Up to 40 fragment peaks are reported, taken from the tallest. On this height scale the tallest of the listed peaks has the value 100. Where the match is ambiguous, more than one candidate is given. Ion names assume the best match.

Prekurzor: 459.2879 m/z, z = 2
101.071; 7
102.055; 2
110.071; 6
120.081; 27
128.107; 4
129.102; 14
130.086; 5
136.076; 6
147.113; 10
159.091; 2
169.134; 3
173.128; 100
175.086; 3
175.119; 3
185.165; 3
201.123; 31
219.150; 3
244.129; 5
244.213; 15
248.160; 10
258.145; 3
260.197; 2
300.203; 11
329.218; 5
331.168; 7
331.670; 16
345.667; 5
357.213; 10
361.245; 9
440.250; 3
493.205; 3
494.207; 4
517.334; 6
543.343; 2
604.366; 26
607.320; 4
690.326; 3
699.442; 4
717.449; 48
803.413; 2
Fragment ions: y1 at 147.113; y2 at 248.160; y3 at 361.245; y5 at 517.334; y6 at 604.366; y7 at 717.449; b2 at 201.123; y1-H2O at 129.102; y1-NH3 at 130.086; y7-H2O at 699.442; b5-H2O at 440.250; a2 at 173.128; internal SGV at 244.129; internal ISG at 258.145; internal VISG at 357.213
Top candidate: TVISGVLTK [0.99]
Modifications: none
Precursor mass error: +2.1 ppm
Bond coverage: 6 of 8
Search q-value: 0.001
From protein: Ral GTPase-activating protein subunit alpha/beta N-terminal domain-containing protein (EHI_170170, C4M1D9)
Residues: 726-734
Measured neutral mass: 916.561 Da
Residues whose order the peaks leave open: T1-V2, G5-V6

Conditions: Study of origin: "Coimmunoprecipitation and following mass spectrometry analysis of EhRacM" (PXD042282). Source species: Entamoeba histolytica HM-1:IMSS. Recorded for this sample: strain: HM-1:IMSS; material: trophozoites; genotype: empty vector (pEhEx-HA mock); treatment: DSP crosslinking; medium: BIS medium; extract: anti-HA co-immunoprecipitation eluate. Proteolysis was carried out with trypsin. Data were collected on Orbitrap Fusion Lumos.